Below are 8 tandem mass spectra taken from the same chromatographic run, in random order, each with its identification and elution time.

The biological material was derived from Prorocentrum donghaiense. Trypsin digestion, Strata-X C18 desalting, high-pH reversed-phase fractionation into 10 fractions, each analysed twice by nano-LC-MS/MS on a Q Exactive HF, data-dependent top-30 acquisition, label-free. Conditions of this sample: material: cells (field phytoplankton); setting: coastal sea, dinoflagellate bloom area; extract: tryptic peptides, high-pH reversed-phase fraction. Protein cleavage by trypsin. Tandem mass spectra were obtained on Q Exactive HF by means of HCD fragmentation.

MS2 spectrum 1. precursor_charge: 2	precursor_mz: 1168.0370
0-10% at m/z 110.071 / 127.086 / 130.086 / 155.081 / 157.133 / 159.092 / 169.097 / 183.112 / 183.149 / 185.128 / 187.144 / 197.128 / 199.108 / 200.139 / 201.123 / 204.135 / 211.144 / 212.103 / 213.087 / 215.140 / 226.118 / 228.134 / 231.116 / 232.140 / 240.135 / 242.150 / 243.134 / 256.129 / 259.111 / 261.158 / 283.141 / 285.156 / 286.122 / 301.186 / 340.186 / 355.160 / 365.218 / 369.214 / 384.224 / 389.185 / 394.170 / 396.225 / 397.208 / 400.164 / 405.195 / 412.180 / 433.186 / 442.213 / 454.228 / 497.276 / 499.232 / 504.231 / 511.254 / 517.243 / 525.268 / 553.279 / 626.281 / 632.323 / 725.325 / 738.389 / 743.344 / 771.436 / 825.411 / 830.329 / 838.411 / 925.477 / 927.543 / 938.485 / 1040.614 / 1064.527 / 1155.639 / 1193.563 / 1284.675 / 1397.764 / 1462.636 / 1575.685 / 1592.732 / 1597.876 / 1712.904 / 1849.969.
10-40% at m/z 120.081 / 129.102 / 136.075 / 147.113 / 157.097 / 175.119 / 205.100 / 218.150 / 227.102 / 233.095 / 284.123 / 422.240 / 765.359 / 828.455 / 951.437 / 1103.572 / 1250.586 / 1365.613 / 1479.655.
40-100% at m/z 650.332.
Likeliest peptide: TMVGAGPEINDGEIWDPMGFAK, probability 0.99
Fragment assignments:
120.081	imm F
127.086	int(GP-CO)
129.102	y1-H2O
130.086	y1-NH3
147.113	y1
155.081	int(GP)
157.097	int(VG)
159.092	imm W
199.108	int(PE-CO)
200.139	y2-H2O
201.123	y2-NH3
205.100	a2
213.087	int(DP)
215.140	int(EI-CO)
218.150	y2
226.118	int(AGP)
227.102	int(PE)
228.134	int(IN)
231.116	int(MV)
233.095	b2
243.134	int(EI)
283.141	int(GAGP)
284.123	int(GPE)
285.156	int(VGAG)
286.122	int(PMG)
340.186	int(PEI)
355.160	int(AGPE)
365.218	y3
389.185	b4
397.208	int(GPEI)
422.240	y4
442.213	b5-H2O
454.228	int(PEIN)
499.232	b6-H2O
504.231	int(PMGFA)
517.243	b6
553.279	y5
626.281	int(PEINDG)
650.332	y6
725.325	b8-H2O
743.344	b8
765.359	y7
838.411	b9-H2O
951.437	y8
1064.527	y9
1193.563	y10
1250.586	y11
1365.613	y12
1462.636	y13-NH3
1479.655	y13
1592.732	y14
Eluted at 51.4 min

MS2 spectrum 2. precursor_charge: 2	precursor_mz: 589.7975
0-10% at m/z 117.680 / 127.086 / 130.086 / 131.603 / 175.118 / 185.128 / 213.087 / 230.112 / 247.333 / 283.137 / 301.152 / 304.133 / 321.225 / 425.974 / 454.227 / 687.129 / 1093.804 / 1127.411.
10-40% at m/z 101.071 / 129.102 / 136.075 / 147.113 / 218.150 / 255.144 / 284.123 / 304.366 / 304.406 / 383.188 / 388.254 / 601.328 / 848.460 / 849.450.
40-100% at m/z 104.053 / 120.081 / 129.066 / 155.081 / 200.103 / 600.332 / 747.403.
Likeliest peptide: AGAMTFPDAVAK, probability 0.99
Fragment assignments:
101.071	a2
104.053	imm M
120.081	imm F
129.066	b2
129.102	y1-H2O
130.086	y1-NH3
147.113	y1
200.103	b3
213.087	int(PD)
218.150	y2
284.123	int(PDA)
304.133	int(AMT)
388.254	y4
454.227	int(PDAVA)
600.332	y6
747.403	y7
Eluted at 30.5 min

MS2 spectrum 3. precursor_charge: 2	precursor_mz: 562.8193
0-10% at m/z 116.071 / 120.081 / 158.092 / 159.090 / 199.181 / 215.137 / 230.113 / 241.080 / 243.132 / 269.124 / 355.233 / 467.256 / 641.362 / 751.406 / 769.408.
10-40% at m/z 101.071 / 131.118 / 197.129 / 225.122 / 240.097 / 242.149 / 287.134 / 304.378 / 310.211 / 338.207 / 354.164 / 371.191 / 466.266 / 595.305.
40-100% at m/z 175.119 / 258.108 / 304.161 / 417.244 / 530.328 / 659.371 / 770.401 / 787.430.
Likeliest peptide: [Gln->pyro-Glu]-QLIQELIER, probability 0.99
Fragment assignments:
101.071	imm Q
158.092	y1-NH3
175.119	y1
197.129	a2
215.137	int(EL-CO)
225.122	b2
230.113	int(QE-CO)
240.097	int(QE-H2O)
242.149	int(IQ)
243.132	int(EL)
258.108	int(QE)
287.134	y2-NH3
304.161	y2
310.211	a3
338.207	b3
355.233	int(LIQ)
371.191	int(IQE)
417.244	y3
466.266	b4
530.328	y4
595.305	b5
641.362	y5-H2O
659.371	y5
770.401	y6-NH3
787.430	y6
Eluted at 53.8 min

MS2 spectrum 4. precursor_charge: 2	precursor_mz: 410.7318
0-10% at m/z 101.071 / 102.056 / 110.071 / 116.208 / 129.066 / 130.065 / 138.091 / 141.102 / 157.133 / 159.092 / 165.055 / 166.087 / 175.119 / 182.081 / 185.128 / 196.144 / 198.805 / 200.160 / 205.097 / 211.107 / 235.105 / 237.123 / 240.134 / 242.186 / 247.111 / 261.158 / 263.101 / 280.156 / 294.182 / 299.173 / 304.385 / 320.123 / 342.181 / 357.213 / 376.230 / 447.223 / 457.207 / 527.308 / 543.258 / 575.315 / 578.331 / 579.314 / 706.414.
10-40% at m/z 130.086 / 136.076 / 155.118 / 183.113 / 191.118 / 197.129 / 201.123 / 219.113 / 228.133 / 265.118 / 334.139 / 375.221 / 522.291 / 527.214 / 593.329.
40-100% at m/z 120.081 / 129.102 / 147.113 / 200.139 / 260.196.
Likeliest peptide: NLAFDIK, probability 0.99
Fragment assignments:
120.081	imm F
129.102	y1-H2O
130.086	y1-NH3
147.113	y1
157.133	int(LA-CO)
185.128	int(LA)
191.118	int(AF-CO)
200.139	a2
211.107	b2-NH3
219.113	int(AF)
228.133	b2
235.105	int(FD-CO)
242.186	y2-H2O
260.196	y2
263.101	int(FD)
299.173	b3
334.139	int(AFD)
357.213	y3-H2O
375.221	y3
447.223	int(LAFD)
522.291	y4
543.258	b5-H2O
575.315	y5-H2O
593.329	y5
706.414	y6
Eluted at 32.1 min

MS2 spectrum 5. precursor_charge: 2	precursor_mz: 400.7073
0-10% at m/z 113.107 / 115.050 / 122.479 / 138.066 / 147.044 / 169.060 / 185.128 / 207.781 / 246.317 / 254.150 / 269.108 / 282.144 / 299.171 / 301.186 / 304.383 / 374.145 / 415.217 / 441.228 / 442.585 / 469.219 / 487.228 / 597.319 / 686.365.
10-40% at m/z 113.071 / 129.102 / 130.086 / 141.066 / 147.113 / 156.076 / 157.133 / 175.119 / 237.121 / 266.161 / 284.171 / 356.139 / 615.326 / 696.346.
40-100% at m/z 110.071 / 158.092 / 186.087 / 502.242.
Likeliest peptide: NAISMHK, probability 0.99
Fragment assignments:
110.071	imm H
129.102	y1-H2O
130.086	y1-NH3
147.113	y1
157.133	int(AI-CO)
158.092	a2
169.060	b2-NH3
185.128	int(AI)
186.087	b2
266.161	y2-H2O
269.108	int(MH)
282.144	b3-NH3
284.171	y2
299.171	b3
356.139	int(SMH)
469.219	int(ISMH)
502.242	y4
597.319	y5-H2O
615.326	y5
686.365	y6
Eluted at 13.0 min

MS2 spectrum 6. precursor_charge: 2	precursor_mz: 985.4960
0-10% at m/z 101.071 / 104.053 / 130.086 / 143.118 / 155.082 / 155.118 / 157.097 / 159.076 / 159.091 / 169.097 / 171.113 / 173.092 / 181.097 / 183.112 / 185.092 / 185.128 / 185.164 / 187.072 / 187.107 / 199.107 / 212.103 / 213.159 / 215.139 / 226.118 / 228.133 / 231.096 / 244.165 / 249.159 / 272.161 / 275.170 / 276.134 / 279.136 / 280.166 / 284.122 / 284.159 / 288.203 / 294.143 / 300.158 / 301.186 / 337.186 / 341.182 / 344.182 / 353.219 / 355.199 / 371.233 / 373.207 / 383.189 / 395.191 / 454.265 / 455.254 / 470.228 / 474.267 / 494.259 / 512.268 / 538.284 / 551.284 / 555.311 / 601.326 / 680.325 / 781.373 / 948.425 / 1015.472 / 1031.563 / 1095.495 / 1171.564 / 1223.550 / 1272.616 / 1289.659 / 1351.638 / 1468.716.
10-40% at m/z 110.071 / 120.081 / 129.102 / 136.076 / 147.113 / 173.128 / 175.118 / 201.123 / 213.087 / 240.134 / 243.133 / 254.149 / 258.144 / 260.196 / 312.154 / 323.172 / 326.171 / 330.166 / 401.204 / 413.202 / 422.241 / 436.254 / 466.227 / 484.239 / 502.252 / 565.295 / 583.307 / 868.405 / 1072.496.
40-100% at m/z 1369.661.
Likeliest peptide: ASLETVPTVGFSTEEFQK, probability 0.99
Fragment assignments:
101.071	imm Q
120.081	imm F
129.102	y1-H2O
130.086	y1-NH3
147.113	y1
157.097	int(VG)
159.076	b2
171.113	int(PT-CO)
173.128	int(SL-CO)
181.097	int(PT-H2O)
183.112	int(SL-H2O)
199.107	int(PT)
201.123	int(SL)
213.087	int(ET-H2O)
215.139	int(LE-CO)
231.096	int(ET)
243.133	int(LE)
244.165	a3
254.149	b3-H2O
258.144	y2-NH3
272.161	b3
275.170	y2
276.134	int(FQ)
312.154	int(SLE-H2O)
326.171	int(LET-H2O)
330.166	int(SLE)
344.182	int(LET)
355.199	int(PTVG)
373.207	a4
383.189	b4-H2O
401.204	b4
422.241	y3
484.239	b5-H2O
502.252	b5
551.284	y4
583.307	b6-H2O
601.326	b6
680.325	y5
781.373	y6
868.405	y7
1015.472	y8
1072.496	y9
1171.564	y10
1272.616	y11
1351.638	y12-H2O
1369.661	y12
1468.716	y13
Eluted at 41.0 min

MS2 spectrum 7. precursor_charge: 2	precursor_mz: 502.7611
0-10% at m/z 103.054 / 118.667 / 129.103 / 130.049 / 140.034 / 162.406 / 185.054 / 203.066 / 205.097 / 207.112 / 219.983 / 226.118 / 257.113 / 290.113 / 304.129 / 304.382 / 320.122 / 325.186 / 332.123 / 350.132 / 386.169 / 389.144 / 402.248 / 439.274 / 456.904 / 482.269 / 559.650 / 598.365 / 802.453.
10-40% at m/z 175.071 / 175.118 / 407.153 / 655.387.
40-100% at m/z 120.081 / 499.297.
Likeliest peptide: DSFGVPQVR, probability 0.99
Fragment assignments:
120.081	imm F
175.071	a2
175.118	y1
185.054	b2-H2O
203.066	b2
205.097	int(FG)
226.118	int(PQ)
325.186	int(VPQ)
332.123	b3-H2O
350.132	b3
389.144	b4-H2O
402.248	y3
407.153	b4
482.269	y4-NH3
499.297	y4
598.365	y5
655.387	y6
802.453	y7
Eluted at 28.6 min

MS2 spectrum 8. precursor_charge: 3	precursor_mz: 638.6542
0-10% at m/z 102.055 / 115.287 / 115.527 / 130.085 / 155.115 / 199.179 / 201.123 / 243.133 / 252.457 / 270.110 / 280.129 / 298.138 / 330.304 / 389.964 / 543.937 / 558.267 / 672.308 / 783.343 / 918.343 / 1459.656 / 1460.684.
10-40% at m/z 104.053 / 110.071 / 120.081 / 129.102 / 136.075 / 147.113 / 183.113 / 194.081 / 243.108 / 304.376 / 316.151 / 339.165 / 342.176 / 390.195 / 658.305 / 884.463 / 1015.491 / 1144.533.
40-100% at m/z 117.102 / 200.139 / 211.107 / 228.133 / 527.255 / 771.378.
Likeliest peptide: VQNLSDLEMLLMHNEK, probability 0.99
Fragment assignments:
102.055	imm E
104.053	imm M
110.071	imm H
129.102	y1-H2O
130.085	y1-NH3
147.113	y1
183.113	int(LS-H2O)
200.139	a2
201.123	int(LS)
211.107	b2-NH3
228.133	b2
243.108	int(QN)
243.133	int(LE)
298.138	int(LSD-H2O)
316.151	int(LSD)
342.176	b3
390.195	y3
527.255	y4
771.378	y6
884.463	y7
1015.491	y8
1144.533	y9
Eluted at 48.1 min